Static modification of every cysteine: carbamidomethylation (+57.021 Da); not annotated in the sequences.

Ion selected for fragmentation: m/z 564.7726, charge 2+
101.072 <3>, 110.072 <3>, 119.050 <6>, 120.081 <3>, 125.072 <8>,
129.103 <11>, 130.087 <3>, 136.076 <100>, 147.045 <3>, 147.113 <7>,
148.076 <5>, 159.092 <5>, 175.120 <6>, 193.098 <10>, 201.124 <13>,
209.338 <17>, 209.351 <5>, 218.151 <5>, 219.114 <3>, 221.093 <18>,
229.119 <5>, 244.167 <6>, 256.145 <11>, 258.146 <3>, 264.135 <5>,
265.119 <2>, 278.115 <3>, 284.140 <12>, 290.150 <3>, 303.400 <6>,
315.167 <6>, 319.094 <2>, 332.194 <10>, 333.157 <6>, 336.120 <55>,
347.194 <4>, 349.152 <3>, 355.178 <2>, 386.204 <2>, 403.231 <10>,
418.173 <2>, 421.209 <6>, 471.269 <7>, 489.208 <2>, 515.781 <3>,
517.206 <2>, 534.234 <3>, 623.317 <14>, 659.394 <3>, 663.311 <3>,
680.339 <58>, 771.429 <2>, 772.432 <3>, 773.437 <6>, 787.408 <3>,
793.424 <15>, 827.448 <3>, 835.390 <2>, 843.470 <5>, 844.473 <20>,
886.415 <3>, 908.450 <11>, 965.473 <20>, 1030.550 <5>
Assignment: YGDLGGYANAK
Conf.: 0.99
Alternatives: none found
Modified residues: none
Molecular formula: C50H73N13O17
Calculated monoisotopic mass: 1127.5247 Da
Precursor mass error: +5.2 ppm
Bond coverage: 9 of 10
Precursor neutral mass: 1127.531 Da
Residues the ladder does not order: G6-Y7
Ion assignments:
y1-H2O	129.10
y1-NH3	130.09
immonium Y	136.08
y1	147.11
a2	193.10
y2-NH3	201.12
y2	218.15
b2	221.09
int DL	229.12
int GGY	278.12
y3-NH3	315.17
y3	332.19
b3	336.12
int YAN	349.15
y4-NH3	386.20
y4	403.23
y6	623.32
y7-NH3	663.31
y7	680.34
y8	793.42
y9	908.45
y10	965.47

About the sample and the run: Material from Drosophila melanogaster was analysed. The protease used was trypsin. Peptide fragmentation: HCD.